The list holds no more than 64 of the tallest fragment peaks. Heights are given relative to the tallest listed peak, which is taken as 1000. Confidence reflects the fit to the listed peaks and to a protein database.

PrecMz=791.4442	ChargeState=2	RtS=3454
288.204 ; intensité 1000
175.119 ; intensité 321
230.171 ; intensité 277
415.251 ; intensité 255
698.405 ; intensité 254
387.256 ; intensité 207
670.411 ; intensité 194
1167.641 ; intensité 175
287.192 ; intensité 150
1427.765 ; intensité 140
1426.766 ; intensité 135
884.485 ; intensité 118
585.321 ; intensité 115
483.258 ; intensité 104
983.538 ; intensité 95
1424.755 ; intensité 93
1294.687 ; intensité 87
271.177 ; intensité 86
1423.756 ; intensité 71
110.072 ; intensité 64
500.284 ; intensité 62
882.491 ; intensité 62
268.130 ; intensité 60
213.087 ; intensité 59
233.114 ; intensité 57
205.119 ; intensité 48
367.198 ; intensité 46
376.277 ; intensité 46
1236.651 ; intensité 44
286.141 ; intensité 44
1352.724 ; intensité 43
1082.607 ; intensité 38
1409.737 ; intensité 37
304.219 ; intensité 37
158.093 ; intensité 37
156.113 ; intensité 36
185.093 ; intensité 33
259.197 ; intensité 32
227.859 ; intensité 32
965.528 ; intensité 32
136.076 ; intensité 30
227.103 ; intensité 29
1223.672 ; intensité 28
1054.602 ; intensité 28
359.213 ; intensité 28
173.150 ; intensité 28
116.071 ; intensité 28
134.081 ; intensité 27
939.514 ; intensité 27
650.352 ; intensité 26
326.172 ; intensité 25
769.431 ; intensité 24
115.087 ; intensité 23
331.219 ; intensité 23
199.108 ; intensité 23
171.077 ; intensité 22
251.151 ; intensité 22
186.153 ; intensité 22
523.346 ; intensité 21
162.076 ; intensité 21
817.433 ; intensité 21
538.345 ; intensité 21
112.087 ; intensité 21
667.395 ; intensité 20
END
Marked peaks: 175.12 = y1 +R | 288.20 = y2 +I | 500.28 = y4 +PD | 884.49 = y8 | 1167.64 = y11 +P[Oxidation]GL | 287.19 = b1 +[TMT6plex]-G | 415.25 = b2 +Q | 585.32 = b4 +P[Oxidation]G | 698.41 = b5 +L | 882.49 = b7 +P[Oxidation]A | 983.54 = b8 +T | 1082.61 = b9 +V | 1294.69 = b11 +PD | 158.09 = y1-NH3 | 271.18 = y2-NH3 | 483.26 = y4-NH3 | 965.53 = b8-H2O | 259.20 = a1 | 387.26 = a2 | 670.41 = a5 | 171.08 = int. P[Oxidation]G | 185.09 = int. P[Oxidation]A | 213.09 = int. PD | 268.13 = int. P[Oxidation]AT-H2O | 286.14 = int. P[Oxidation]AT | 326.17 = int. PDI | 112.09 = Imm-R-NH3 | 230.17 = cleaved tag
Potential peptides:
1) [TMT6plex]-GQP[Oxidation]GLP[Oxidation]ATVPDIR (likely)
Observed mass: 1580.874 Da

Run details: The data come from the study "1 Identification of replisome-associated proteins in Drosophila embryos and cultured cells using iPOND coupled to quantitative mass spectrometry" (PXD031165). The origin of the sample is Drosophila melanogaster. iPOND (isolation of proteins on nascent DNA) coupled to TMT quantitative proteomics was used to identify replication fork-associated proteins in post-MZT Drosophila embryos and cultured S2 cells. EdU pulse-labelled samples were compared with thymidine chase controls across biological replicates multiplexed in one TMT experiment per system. Sample conditions: extract: iPOND streptavidin pull-down of EdU-labelled nascent chromatin; multiplexed conditions: EdU pulse and thymidine chase replicates. Digestion was done with trypsin. Ion dissociation was performed by HCD.